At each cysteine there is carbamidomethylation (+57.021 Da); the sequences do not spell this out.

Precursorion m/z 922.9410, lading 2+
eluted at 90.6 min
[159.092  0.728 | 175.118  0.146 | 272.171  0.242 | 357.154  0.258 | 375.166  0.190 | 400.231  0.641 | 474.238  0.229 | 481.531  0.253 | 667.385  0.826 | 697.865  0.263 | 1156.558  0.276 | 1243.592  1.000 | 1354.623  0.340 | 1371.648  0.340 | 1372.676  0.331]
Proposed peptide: TSWVQSSESGEPAVGAPR [high]
PTMs: none
Formula: C78H121N23O29
Calculated monoisotopic mass: 1843.8701 Da
Explained intensity: 86%
Protein's organism: Pseudomonas aeruginosa
Observed mass: 1843.867 Da
Order not fixed by the main ion series: T1-W3, S7-E11, P12-V14, G15-A16
Assigned peaks: 1243.592 is y13 | 667.385 is y7 | 159.092 is imm(W) | 400.231 is y4 | 1354.623 is y14-NH3 | 1371.648 is y14 | 1156.558 is y12 | 357.154 is b3-H2O | 272.171 is y2 | 474.238 is b4 | 375.166 is b3 | 175.118 is y1

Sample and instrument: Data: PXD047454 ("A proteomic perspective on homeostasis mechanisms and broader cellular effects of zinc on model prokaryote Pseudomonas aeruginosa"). Derived from Pseudomonas aeruginosa PAO1. Conditions of this sample: material: cells; medium: M9 minimal medium; time: 16 h (mid-log phase). The protease here was trypsin. Spectra from Q Exactive.